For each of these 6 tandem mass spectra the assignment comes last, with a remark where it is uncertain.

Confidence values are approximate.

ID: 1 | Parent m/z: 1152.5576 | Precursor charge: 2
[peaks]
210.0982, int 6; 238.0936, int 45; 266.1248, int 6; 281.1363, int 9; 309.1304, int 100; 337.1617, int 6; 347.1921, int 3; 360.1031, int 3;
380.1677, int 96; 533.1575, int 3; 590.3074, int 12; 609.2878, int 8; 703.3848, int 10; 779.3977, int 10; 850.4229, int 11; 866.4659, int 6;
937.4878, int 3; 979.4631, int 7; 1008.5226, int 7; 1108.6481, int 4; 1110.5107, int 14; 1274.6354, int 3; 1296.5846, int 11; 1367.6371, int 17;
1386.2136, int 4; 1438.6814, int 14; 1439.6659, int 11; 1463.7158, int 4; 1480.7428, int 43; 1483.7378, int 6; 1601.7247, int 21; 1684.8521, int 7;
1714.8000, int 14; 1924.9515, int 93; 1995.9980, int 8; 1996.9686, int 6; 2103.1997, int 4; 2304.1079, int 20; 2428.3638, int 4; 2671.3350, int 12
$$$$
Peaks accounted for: y3 +EAK at 347.1921, y5 +FD at 609.2878, y7 +GL at 779.3977, y8 +A at 850.4229, y9 +E at 979.4631, y10 +M at 1110.5107, y11 +W at 1296.5846, y12 +A at 1367.6371, y13 +A at 1438.6814, y14 +Y at 1601.7247, y15 +L at 1714.8000, y17 +PI at 1924.9515, y18 +A at 1995.9980, b2 +(carb)-GH at 238.0936, b3 +A at 309.1304, b4 +A at 380.1677, b6 +PI at 590.3074, b7 +L at 703.3848, b8 +Y at 866.4659, b9 +A at 937.4878, b10 +A at 1008.5226, a2 at 210.0982, a3 at 281.1363, p at 2304.1079
Proposed peptide: (carb)-GHAAPILYAAWMEAGLFDEAK, high

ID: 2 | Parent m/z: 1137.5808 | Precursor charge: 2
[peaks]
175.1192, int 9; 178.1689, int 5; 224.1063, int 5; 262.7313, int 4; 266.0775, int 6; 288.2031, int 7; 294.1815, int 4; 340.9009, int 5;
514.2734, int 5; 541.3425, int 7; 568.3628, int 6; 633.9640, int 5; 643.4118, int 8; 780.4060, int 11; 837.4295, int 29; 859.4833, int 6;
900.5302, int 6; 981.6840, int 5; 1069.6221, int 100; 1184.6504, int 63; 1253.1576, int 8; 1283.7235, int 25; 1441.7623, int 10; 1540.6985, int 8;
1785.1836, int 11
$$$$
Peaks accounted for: y1 +R at 175.1192, y2 +L at 288.2031, y5 +ILE at 643.4118, y7 +TD at 859.4833, y9 +PL at 1069.6221, y10 +D at 1184.6504, y11 +V at 1283.7235, y13 +SA at 1441.7623
Proposed peptide: AIMGTTEESAVDPLTDILELR, high

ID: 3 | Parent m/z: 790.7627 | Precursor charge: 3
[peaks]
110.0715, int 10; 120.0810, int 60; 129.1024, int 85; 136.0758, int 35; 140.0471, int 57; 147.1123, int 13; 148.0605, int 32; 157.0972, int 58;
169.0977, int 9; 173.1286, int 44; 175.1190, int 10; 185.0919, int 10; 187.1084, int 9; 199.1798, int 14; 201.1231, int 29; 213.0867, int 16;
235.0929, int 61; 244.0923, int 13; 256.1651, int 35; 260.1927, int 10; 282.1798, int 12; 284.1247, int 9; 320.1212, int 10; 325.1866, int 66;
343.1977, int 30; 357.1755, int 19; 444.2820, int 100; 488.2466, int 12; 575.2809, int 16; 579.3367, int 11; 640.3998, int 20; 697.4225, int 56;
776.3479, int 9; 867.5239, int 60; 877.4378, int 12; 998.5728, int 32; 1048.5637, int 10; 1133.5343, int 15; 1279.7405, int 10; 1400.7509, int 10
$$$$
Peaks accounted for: y1 +K at 147.1123, y2 +I at 260.1927, y4 +PS at 444.2820, y6 +PV at 640.3998, y7 +G at 697.4225, y9 +GI at 867.5239, y10 +M at 998.5728, y13 +PAI at 1279.7405, b1 +(carb)-L at 157.0972, b2 +V at 256.1651, b3 +S at 343.1977, b8 at 877.4378, b3-H2O at 325.1866, b4-H2O at 488.2466, b5-H2O at 575.2809, a1 at 129.1024, internal PA at 169.0977, internal SI-CO at 173.1286, internal PS at 185.0919, internal VS at 187.1084, internal SI at 201.1231, internal DP at 213.0867, internal PAI at 282.1798, internal DPA at 284.1247, imm(Y) at 136.0758
Proposed peptide: (carb)-LVSYSINGVDPAIMGIGPVPSIK, high

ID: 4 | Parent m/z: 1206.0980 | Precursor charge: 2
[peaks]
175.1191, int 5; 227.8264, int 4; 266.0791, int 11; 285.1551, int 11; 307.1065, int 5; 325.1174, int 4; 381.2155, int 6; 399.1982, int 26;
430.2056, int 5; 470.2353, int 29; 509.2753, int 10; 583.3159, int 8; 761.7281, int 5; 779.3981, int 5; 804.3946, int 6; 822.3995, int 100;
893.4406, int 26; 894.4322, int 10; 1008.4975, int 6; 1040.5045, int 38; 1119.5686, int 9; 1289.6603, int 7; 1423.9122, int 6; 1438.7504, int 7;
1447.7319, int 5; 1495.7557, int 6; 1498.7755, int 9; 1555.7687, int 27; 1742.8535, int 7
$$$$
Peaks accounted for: y3 +FSK at 381.2155, y5 +GA at 509.2753, y8 +PTD at 822.3995, y9 +A at 893.4406, y10 +F at 1040.5045, y14 at 1498.7755, y15 +G at 1555.7687, b3 +(carb)-AGL at 285.1551, b5 +GG at 399.1982, b6 +A at 470.2353, b7 +L at 583.3159, y8-H2O at 804.3946
Proposed peptide: (carb)-AGLGGALSGEGPFTIFAPTDGAFSK, low

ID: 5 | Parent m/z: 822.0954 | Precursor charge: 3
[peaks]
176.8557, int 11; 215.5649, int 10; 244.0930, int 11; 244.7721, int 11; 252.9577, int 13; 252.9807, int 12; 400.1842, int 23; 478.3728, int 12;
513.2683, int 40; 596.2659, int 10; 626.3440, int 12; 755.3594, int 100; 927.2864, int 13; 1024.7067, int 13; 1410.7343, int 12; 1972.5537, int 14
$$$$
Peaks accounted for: y8 at 755.3594, b3 +(carb)-LDQ at 400.1842, b4 +I at 513.2683, b5 +L at 626.3440, internal DQ at 244.0930
Proposed peptide: (carb)-LDQILLNGNNITMLIPGGEGPEI, low

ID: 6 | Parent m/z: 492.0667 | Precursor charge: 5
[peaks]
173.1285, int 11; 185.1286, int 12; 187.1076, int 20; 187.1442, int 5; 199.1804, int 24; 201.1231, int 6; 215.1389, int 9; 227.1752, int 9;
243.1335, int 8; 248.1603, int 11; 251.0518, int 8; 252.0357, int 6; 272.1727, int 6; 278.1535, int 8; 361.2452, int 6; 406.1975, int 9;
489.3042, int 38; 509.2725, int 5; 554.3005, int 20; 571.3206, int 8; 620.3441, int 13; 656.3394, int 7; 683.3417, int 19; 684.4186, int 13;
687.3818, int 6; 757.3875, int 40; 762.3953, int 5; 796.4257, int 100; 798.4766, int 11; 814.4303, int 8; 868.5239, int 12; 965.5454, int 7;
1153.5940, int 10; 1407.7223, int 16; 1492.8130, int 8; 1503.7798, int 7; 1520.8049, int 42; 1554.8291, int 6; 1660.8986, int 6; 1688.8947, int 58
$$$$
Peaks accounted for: y2 +TK at 248.1603, y3 +L at 361.2452, y5 +GA at 489.3042, y6 +M at 620.3441, b7 at 814.4303, b12 at 1407.7223, b13 +L at 1520.8049, b15 +PA at 1688.8947, b17+++ +FM at 656.3394, b7-H2O at 796.4257, b13-NH3 at 1503.7798, a13 at 1492.8130, a15 at 1660.8986, internal AI at 185.1286, internal LT-CO at 187.1442, internal LT at 215.1389, internal EL at 243.1335
Proposed peptide: KKELDEAIQNTHLPAFMGALTK picked at isotope +1, high

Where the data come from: Sample: Nematostella vectensis. Protein cleavage by trypsin. Instrument: Q Exactive. Where isotope peaks gave a fragment's charge, it was converted to its singly charged m/z.